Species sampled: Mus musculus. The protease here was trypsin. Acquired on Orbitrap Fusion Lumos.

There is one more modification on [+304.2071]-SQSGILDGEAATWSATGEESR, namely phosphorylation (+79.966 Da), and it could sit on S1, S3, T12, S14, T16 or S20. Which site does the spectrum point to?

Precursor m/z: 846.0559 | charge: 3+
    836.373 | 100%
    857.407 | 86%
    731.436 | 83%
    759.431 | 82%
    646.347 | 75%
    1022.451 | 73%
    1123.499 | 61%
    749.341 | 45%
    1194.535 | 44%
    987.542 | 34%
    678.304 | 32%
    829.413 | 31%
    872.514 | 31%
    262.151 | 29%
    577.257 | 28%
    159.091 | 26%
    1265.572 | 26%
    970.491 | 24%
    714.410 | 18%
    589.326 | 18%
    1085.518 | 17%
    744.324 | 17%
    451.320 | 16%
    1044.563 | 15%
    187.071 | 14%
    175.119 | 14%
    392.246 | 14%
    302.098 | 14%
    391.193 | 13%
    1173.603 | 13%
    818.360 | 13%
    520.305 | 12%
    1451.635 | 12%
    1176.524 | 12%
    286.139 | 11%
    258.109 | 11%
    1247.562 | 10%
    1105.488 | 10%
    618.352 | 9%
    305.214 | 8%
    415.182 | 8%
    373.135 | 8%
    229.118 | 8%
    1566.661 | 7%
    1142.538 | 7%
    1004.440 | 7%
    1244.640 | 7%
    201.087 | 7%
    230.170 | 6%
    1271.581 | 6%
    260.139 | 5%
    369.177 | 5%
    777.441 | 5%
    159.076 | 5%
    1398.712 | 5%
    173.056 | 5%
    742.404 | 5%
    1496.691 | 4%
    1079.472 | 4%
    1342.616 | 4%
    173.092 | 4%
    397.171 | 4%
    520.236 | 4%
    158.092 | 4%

b1+ at 392.246 and b2+ at 520.305 will fit S3 but will not fit S1. There is a fit between b5+ at 857.407, y10+ at 1123.499 and y11+ at 1194.535 and S3, and none between b5+ at 857.407, y10+ at 1123.499 and y11+ at 1194.535 and T12. The modification must be on S3, not on S14, to fit y8+ at 836.373, b5+ at 857.407 and y9+ at 1022.451. S3 is the site: [+304.2071]-SQS[+79.9663]GILDGEAATWSATGEESR.

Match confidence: confident, 99%
Ion assignments:
y1-NH3+ 158.092
internal-SA 159.076
immonium W 159.091
internal-DG 173.056
internal-AT 173.092
y1+ 175.119
internal-GE 187.071
internal-EA 201.087
internal-LD 229.118
internal-GEA 258.109
y2+ 262.151
internal-LDG 286.139
internal-DGE 302.098
intact tag 305.214
internal-DGEA 373.135
y3+ 391.193
b1+ 392.246
internal-LDGE 415.182
y4+ 520.236
b2+ 520.305
y5+ 577.257
b3-H3PO4+ 589.326
b4-H3PO4+ 646.347
y6+ 678.304
b4+ 744.324
y7+ 749.341
b5-H3PO4+ 759.431
y8-H2O+ 818.360
a5+ 829.413
y8+ 836.373
b5+ 857.407
b6-H3PO4+ 872.514
b6+ 970.491
b7-H3PO4+ 987.542
y9-H2O+ 1004.440
y9+ 1022.451
b8-H3PO4+ 1044.563
b7+ 1085.518
y10-H2O+ 1105.488
y10+ 1123.499
b8+ 1142.538
b9-H3PO4+ 1173.603
y11-H2O+ 1176.524
y11+ 1194.535
b10-H3PO4+ 1244.640
y12-H2O+ 1247.562
y12+ 1265.572
b9+ 1271.581
b10+ 1342.616
y14+ 1451.635
b12-H2O+ 1496.691
y15+ 1566.661